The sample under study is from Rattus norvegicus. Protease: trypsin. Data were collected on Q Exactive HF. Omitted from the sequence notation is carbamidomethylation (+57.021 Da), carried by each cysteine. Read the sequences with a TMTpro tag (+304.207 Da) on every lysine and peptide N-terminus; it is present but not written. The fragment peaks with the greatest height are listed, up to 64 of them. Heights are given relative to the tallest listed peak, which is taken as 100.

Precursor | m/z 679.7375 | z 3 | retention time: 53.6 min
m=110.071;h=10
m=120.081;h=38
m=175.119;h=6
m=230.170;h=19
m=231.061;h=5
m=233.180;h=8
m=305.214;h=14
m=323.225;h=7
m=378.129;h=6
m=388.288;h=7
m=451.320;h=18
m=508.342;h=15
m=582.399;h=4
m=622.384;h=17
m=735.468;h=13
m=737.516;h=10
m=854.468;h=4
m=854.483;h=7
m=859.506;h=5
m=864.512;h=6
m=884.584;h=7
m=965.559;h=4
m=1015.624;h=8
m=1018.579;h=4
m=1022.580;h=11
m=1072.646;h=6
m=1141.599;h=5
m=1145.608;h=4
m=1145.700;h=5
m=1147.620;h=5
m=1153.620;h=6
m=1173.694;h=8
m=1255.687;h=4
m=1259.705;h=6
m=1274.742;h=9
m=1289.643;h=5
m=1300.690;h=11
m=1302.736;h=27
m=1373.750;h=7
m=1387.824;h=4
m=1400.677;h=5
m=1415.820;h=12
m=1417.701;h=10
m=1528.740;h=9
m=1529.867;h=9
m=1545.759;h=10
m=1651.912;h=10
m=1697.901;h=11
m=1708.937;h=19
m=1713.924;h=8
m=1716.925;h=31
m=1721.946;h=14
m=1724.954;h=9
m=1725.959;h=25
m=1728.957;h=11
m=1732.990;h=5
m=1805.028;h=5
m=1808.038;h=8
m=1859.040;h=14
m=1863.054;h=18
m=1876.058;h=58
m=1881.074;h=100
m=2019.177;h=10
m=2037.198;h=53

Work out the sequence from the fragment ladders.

The neutral mass calculated from the precursor m/z 679.7375 and charge 3+ is 2036.191 Da.

Take water plus a proton (19.018) as the start and read the y series from the C-terminus:
y1 451.320: +432.302 = K(+304.21)
y2 508.342: +57.022 = G
y3 622.384: +114.042 = N
y4 735.468: +113.084 = L/I
y5 864.512: +129.044 = E
y6 965.559: +101.047 = T
y7 1022.580: +57.021 = G
y8 1153.620: +131.040 = M
y9 1300.690: +147.070 = F
How far from the last y ion to MH+? 736.51 = K(+304.21) with the terminal +304.21

From a start of one proton (1.007), the b ions read from the N-terminal end:
b1 737.516: +736.509 = K(+304.21) with the terminal +304.21
b2 884.584: +147.068 = F
b3 1015.624: +131.040 = M
b4 1072.646: +57.022 = G
b5 1173.694: +101.048 = T
b6 1302.736: +129.042 = E
b7 1415.820: +113.084 = L/I
b8 1529.867: +114.047 = N
From the final b ion to the whole peptide (MH+ minus water): 489.32 = a gap that fits G + K(+304.21) (order open)

Answer: the peptide is KFMGTELNGK, with calculated mass 2036.191 Da. Caveat: nothing in these steps tells L from I.

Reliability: 0.99
Interpreted peaks: 2037.198 [precursor]; 120.081 [imm. F]; 1302.736 [b6]; 451.320 [y1]; 622.384 [y3]; 508.342 [y2]; 305.214 [cleaved tag]; 735.468 [y4]; 1415.820 [b7]; 1022.580 [y7]; 1300.690 [y9]; 737.516 [b1]; 1529.867 [b8]; 1274.742 [a6]; 1173.694 [b5]; 1015.624 [b3]; 884.584 [b2]; 1072.646 [b4]; 1153.620 [y8]; 864.512 [y5]; 1145.700 [a5]; 1387.824 [a7]; 965.559 [y6]